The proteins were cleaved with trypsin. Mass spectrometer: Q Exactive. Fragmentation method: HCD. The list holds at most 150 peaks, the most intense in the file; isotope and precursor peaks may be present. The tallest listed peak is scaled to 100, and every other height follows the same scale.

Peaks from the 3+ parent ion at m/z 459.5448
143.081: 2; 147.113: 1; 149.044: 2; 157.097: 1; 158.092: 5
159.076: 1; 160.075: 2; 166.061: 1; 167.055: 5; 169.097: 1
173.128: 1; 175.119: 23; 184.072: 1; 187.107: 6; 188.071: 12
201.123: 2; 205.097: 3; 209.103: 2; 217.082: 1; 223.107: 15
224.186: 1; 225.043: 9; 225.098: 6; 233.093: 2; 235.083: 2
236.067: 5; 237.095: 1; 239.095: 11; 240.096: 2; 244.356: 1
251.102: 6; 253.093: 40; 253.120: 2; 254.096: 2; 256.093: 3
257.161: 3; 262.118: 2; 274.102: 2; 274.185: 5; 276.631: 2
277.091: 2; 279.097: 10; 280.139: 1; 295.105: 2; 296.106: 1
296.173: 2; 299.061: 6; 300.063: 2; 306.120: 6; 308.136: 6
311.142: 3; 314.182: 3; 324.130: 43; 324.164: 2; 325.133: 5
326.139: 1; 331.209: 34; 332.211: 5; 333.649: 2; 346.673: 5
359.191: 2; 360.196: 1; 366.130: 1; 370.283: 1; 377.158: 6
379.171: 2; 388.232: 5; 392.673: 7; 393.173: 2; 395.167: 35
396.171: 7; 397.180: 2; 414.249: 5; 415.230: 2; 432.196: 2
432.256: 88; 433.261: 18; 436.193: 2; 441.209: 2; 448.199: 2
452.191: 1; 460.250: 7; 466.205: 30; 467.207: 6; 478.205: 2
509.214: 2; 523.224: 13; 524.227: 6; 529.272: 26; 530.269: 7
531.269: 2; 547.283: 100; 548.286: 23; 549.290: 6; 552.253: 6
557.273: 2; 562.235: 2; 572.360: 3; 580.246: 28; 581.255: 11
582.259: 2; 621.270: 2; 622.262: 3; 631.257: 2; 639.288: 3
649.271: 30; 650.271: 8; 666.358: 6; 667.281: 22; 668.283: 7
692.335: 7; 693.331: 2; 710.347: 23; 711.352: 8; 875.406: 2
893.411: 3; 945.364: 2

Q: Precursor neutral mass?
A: Using (m/z − 1.00728) × 3, the mass is 1375.613 Da.

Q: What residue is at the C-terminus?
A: R = arginine.

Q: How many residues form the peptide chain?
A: Number of residues: 14.

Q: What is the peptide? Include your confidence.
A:
1) DHAAAGGSYDTGVR, 99%

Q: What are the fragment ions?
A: 175.12 = y1, 274.19 = y2, 331.21 = y3, 432.26 = y4, 547.28 = y5, 710.35 = y6, 253.09 = b2, 324.13 = b3, 395.17 = b4, 466.21 = b5, 523.22 = b6, 262.12 = b6(2+), 580.25 = b7, 667.28 = b8, 945.36 = b10, 158.09 = y1-NH3, 257.16 = y2-NH3, 314.18 = y3-NH3, 414.25 = y4-H2O, 415.23 = y4-NH3, 529.27 = y5-H2O, 692.34 = y6-H2O, 346.67 = y6-H2O(2+), 893.41 = y9-H2O, 235.08 = b2-H2O, 306.12 = b3-H2O, 377.16 = b4-H2O, 562.24 = b7-H2O, 649.27 = b8-H2O, 225.10 = a2, 552.25 = a7, 639.29 = a8, 143.08 = int(AA), 157.10 = int(GV), 159.08 = int(TG), 209.10 = int(HA), 217.08 = int(DT), 223.11 = int(SY-CO), 233.09 = int(SY-H2O), 251.10 = int(SY), 256.09 = int(DTG-H2O), 274.10 = int(DTG), 279.10 = int(YD), 280.14 = int(HAA), 366.13 = int(SYD), 254.10 = b2 M+1, 325.13 = b3 M+1, 326.14 = b3 M+2, 332.21 = y3 M+1, 396.17 = b4 M+1, 433.26 = y4 M+1, 467.21 = b5 M+1, 524.23 = b6 M+1, 548.29 = y5 M+1, 549.29 = y5 M+2, 581.26 = b7 M+1, 582.26 = b7 M+2, 650.27 = b8-H2O M+1, 668.28 = b8 M+1, 711.35 = y6 M+1

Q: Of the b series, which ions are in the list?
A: b2, b3, b4, b5, b6, b7, b8 and b10.